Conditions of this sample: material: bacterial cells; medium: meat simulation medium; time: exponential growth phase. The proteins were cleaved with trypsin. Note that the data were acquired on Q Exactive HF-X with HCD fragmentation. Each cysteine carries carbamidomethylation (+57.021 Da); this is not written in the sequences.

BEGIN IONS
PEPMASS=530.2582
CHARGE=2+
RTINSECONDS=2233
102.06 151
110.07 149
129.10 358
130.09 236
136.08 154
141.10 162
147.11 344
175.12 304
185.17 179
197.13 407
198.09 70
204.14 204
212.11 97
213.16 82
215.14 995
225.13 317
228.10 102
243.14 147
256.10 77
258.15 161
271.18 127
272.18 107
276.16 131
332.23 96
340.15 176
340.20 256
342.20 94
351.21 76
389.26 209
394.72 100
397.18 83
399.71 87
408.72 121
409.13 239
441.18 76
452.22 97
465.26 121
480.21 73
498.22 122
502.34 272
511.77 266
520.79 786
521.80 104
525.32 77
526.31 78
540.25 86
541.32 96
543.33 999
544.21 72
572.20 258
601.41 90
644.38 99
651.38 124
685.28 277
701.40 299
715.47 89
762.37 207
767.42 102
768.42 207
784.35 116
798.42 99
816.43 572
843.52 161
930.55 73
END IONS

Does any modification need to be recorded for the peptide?
Yes. On the peptide: ammonia loss on Q2.

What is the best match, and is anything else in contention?
CQ(-nh3)HYLVEK (0.90)

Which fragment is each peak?
129.10 → y1-H2O
147.11 → y1
685.28 → b5
572.20 → b4
409.13 → b3
130.09 → y1-NH3
258.15 → y2-H2O
136.08 → imm Y
102.06 → imm E
110.07 → imm H
276.16 → y2
651.38 → y5
784.35 → b6
394.72 → y6++
544.21 → a4

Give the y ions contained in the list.
y1, y2, y5 and y6.

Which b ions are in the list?
b3, b4, b5 and b6.